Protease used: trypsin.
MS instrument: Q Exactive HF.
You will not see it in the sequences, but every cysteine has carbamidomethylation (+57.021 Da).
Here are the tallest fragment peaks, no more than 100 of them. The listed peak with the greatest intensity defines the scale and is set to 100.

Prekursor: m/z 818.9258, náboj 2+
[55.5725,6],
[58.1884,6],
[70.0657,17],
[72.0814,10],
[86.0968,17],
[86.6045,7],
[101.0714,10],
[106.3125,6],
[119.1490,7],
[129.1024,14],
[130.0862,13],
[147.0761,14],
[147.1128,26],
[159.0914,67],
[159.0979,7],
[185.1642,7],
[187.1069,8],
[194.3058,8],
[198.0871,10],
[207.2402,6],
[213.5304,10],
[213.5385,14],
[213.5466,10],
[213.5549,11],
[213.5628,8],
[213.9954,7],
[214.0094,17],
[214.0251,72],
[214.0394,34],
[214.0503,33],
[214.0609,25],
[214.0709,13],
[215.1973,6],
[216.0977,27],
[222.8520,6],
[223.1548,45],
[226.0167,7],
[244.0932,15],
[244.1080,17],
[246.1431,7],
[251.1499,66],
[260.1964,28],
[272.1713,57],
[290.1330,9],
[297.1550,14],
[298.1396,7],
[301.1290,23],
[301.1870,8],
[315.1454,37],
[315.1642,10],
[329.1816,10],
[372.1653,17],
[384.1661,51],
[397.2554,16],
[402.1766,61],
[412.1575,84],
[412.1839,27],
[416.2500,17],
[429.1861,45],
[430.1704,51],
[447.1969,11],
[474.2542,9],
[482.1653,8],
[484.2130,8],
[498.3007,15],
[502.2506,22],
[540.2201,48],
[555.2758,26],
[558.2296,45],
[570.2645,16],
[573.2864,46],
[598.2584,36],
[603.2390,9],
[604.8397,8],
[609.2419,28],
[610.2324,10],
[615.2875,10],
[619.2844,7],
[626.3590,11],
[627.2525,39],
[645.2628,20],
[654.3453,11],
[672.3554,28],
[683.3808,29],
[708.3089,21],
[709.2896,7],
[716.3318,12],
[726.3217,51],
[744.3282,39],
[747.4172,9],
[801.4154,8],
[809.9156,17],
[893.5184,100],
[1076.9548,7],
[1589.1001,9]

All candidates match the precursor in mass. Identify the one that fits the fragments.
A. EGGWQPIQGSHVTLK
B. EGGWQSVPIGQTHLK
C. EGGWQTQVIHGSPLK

B, namely EGGWQSVPIGQTHLK.

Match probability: 99%
Matched peaks:
70.0657 → immonium P
72.0814 → immonium V
86.0968 → immonium L/I
101.0714 → immonium Q
129.1024 → y1-H2O
130.0862 → y1-NH3
147.1128 → y1
159.0914 → immonium W
216.0977 → a3
244.0932 → b3
260.1964 → y2
297.1550 → internal QSV-H2O
301.1290 → internal GGW
315.1642 → internal QSV
372.1653 → internal GWQ
397.2554 → y3
402.1766 → a4
412.1575 → b4-H2O
429.1861 → internal GGWQ
430.1704 → b4
498.3007 → y4
540.2201 → b5-H2O
558.2296 → b5
626.3590 → y5
627.2525 → b6-H2O
645.2628 → b6
683.3808 → y6
716.3318 → a7
726.3217 → b7-H2O
744.3282 → b7
809.9156 → parent-H2O++
893.5184 → y8